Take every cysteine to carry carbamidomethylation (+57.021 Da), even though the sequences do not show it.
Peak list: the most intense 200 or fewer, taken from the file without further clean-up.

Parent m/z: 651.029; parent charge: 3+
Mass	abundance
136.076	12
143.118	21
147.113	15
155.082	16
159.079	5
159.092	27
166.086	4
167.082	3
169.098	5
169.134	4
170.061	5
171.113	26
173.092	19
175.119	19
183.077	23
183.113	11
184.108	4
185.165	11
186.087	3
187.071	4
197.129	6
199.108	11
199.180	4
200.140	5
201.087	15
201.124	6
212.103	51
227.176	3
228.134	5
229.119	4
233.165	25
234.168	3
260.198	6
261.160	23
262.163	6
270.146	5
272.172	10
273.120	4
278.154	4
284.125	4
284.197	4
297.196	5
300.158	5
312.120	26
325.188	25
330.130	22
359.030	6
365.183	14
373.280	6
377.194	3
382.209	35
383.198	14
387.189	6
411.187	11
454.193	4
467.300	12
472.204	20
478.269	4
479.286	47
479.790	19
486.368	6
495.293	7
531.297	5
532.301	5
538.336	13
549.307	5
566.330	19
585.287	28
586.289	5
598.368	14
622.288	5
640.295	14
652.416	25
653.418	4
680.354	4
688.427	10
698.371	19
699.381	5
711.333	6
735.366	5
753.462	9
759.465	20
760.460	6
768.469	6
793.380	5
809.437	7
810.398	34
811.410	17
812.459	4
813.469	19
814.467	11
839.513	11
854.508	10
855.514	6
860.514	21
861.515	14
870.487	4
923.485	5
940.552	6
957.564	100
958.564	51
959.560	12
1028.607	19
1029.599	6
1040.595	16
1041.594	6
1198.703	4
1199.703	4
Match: EAEVPNLGLAPTASDIILK
Match confidence: 99%
Next best: n/a
PTMs: none
Formula: C87H147N21O29
Monoisotopic mass: 1950.0674 Da
Explained intensity: 51%
Protein match: Transcriptional regulator, GntR family (Pden_1183, A1B194)
Protein's organism: Paracoccus denitrificans
Precursor neutral mass: 1950.065 Da
Order not shown by the fragments: E1-A2, V4-N6, S14-D15
Fragment assignments:
ion	m/z
y1	147.11
y2	260.20
y3	373.28
y4	486.37
y6	688.43
y7	759.47
y8	860.51
y9	957.56
y9++	479.29
y10	1028.61
y12	1198.70
b2	201.09
b3	330.13
b6	640.30
b8	810.40
b9	923.49
b2-H2O	183.08
b3-H2O	312.12
b4-H2O	411.19
b6-H2O	622.29
b7-H2O	735.37
b8-NH3	793.38
a2	173.09
internal APT	270.15
internal LGL	284.20
internal AEV	300.16
internal PNL	325.19
internal PNLG	382.21
internal ASDI	387.19
internal PTASD	472.20
internal PNLGL	495.29
internal PNLGLA	566.33
internal PTASDI	585.29
y9++ isotope	479.79
internal PTASDI isotope	586.29
y8 isotope	861.52
y9 isotope	958.56
y9 2nd isotope	959.56
y12 isotope	1199.70

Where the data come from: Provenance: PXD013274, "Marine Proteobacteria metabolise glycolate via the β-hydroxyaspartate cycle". The biological material was derived from Paracoccus denitrificans PD1222. Sample details: strain: PD1222; material: cells; time: mid-exponential phase; extract: SDS lysate, tryptic peptides (SP3). The proteins underwent trypsin digestion. The peptides were measured on Q Exactive.